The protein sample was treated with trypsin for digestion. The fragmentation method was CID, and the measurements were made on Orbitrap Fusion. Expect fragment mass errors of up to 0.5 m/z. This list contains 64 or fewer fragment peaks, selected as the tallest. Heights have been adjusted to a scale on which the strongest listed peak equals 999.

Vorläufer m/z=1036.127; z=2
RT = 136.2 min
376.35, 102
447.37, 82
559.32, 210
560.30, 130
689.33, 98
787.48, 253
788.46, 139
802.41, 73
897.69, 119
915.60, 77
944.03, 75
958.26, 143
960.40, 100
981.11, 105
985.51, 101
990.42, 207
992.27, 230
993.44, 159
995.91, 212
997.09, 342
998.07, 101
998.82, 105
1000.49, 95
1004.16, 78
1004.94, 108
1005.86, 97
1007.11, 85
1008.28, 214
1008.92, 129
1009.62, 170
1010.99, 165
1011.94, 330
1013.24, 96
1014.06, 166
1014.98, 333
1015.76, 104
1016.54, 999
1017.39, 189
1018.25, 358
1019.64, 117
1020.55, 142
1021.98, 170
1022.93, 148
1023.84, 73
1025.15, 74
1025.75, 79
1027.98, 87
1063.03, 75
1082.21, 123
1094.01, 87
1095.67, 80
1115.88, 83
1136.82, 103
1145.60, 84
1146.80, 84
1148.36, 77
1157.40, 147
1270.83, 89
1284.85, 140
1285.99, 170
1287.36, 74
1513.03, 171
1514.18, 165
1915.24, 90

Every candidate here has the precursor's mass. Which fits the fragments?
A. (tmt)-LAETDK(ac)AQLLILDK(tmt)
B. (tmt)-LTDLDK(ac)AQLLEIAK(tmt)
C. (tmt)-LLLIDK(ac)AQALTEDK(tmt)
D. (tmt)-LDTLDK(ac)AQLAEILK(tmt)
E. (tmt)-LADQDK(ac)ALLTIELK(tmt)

B - (tmt)-LTDLDK(ac)AQLLEIAK(tmt). How many b and y ions match? 3 for A, 10 for B, 1 for C, 7 for D and 2 for E.

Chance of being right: 0.99
Fragment ions: y1 at 376.35; y2 at 447.37; b3 at 559.32; y4 at 689.33; b5 at 787.48; b5 iso1 at 788.46; y5 at 802.41; y6-H2O at 897.69; y6 at 915.60; y7-H2O at 1025.75; parent-NH3^2+ at 1027.98; y9 at 1284.85; y11 at 1513.03; y11 iso1 at 1514.18